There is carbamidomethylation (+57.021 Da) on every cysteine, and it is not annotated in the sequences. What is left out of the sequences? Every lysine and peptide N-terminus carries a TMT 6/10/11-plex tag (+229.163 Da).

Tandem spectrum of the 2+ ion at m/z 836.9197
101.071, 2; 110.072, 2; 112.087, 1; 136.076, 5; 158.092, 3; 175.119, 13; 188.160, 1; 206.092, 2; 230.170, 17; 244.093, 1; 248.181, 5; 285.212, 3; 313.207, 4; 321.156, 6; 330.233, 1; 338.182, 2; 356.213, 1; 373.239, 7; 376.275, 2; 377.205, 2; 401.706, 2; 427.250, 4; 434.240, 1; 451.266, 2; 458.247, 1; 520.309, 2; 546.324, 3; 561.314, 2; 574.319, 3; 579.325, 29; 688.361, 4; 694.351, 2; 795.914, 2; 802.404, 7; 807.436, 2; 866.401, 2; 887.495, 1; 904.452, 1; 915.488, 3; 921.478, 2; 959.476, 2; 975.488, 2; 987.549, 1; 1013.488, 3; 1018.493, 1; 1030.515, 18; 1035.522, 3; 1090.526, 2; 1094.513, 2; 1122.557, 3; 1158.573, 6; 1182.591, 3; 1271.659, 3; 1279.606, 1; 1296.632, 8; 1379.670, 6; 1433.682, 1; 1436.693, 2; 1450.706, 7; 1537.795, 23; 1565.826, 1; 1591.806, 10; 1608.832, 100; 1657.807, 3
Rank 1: M(ox)NFNNLDQLYR, 99%
Theoretical neutral mass: 1671.8242 Da | Precursor error: +0.4 ppm | Bonds covered: 10 of 10 | Precursor neutral mass: 1671.825 Da
Peaks accounted for:
101.071, 2 imm. Q; 110.072, 2 unknown; 112.087, 1 imm. R-NH3; 136.076, 5 imm. Y; 158.092, 3 y1-NH3; 175.119, 13 y1; 188.160, 1 unknown; 206.092, 2 unknown; 230.170, 17 intact tag; 244.093, 1 unknown; 248.181, 5 unknown; 285.212, 3 unknown; 313.207, 4 unknown; 321.156, 6 y2-NH3; 330.233, 1 unknown; 338.182, 2 y2; 356.213, 1 unknown; 373.239, 7 unknown; 376.275, 2 unknown; 377.205, 2 b1; 401.706, 2 unknown; 427.250, 4 b2-CH4SO; 434.240, 1 y3-NH3; 451.266, 2 y3; 458.247, 1 unknown; 520.309, 2 unknown; 546.324, 3 unknown; 561.314, 2 y4-H2O; 574.319, 3 b3-CH4SO; 579.325, 29 y4; 688.361, 4 b4-CH4SO; 694.351, 2 y5; 795.914, 2 unknown; 802.404, 7 b5-CH4SO; 807.436, 2 y6; 866.401, 2 b5; 887.495, 1 unknown; 904.452, 1 y7-NH3; 915.488, 3 b6-CH4SO; 921.478, 2 y7; 959.476, 2 unknown; 975.488, 2 unknown; 987.549, 1 unknown; 1013.488, 3 unknown; 1018.493, 1 y8-NH3; 1030.515, 18 b7-CH4SO; 1035.522, 3 y8; 1090.526, 2 unknown; 1094.513, 2 b7; 1122.557, 3 unknown; 1158.573, 6 b8-CH4SO; 1182.591, 3 y9; 1271.659, 3 b9-CH4SO; 1279.606, 1 y10-NH3; 1296.632, 8 y10; 1379.670, 6 unknown; 1433.682, 1 unknown; 1436.693, 2 unknown; 1450.706, 7 unknown; 1537.795, 23 unknown; 1565.826, 1 unknown; 1591.806, 10 unknown; 1608.832, 100 unknown; 1657.807, 3 unknown

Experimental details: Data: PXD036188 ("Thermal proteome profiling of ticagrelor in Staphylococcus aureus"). organism=Staphylococcus aureus. Sample details: tmt mix: ticagrelor doses and temperatures (2D thermal proteome profiling). The digesting enzyme was trypsin. The spectra were recorded on Q Exactive.